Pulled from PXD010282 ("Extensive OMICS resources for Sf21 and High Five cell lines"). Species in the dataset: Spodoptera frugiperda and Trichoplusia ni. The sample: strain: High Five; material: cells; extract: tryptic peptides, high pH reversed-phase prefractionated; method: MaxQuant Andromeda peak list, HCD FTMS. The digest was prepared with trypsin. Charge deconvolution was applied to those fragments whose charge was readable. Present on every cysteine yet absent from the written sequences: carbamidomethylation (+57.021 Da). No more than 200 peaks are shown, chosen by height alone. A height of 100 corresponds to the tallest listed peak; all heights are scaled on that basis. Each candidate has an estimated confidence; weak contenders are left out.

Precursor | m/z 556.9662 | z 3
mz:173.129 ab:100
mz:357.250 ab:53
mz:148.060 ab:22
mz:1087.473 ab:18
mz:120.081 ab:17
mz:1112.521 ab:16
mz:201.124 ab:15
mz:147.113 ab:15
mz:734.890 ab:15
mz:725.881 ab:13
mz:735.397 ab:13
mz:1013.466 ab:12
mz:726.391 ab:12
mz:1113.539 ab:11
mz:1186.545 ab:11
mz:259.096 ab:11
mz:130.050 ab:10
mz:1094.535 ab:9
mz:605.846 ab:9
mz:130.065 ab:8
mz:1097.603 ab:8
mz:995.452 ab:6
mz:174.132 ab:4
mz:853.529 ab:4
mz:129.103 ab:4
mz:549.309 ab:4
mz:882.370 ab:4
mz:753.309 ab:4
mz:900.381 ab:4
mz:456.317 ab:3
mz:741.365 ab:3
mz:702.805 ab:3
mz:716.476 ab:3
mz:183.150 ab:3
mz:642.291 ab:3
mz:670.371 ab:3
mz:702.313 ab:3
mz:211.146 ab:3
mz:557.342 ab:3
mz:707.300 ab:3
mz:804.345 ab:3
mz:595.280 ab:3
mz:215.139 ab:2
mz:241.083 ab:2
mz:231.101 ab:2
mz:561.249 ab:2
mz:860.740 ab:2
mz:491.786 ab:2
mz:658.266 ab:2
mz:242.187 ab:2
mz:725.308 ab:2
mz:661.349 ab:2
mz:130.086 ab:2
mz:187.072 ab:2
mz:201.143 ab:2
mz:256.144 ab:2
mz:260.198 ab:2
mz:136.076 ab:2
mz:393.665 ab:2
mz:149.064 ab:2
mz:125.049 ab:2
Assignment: SIEEIDEHFLVPLK
Assignment confidence: 99%
Precursor mass error: -0.2 ppm
Backbone bonds with an ion: 11 of 13
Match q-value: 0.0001
From protein: Carboxypeptidase D-like isoform X1 (LOC113502763, A0A7E5WJC2)
Protein positions: 23-36
Organism: Trichoplusia ni
Precursor neutral mass: 1667.877 Da
Order not shown by the fragments: S1-I2, F9-L10
Ion assignments:
| m/z | ion |
|---|---|
| 147.113 | y1 |
| 260.198 | y2 |
| 357.250 | y3 |
| 456.317 | y4 |
| 716.476 | y6 |
| 853.529 | y7 |
| 491.786 | y8++ |
| 1097.603 | y9 |
| 549.309 | y9++ |
| 605.846 | y10++ |
| 670.371 | y11++ |
| 734.890 | y12++ |
| 201.124 | b2 |
| 129.103 | y1-H2O |
| 130.086 | y1-NH3 |
| 242.187 | y2-H2O |
| 725.881 | y12-H2O++ |
| 173.129 | a2 |
| 183.150 | internal-PL-CO |
| 211.146 | internal-PL |
| 241.083 | internal-EE-H2O |
| 259.096 | internal-EE |
| 120.081 | immonium F |
| 174.132 | a2 iso1 |
| 735.397 | y12++ iso1 |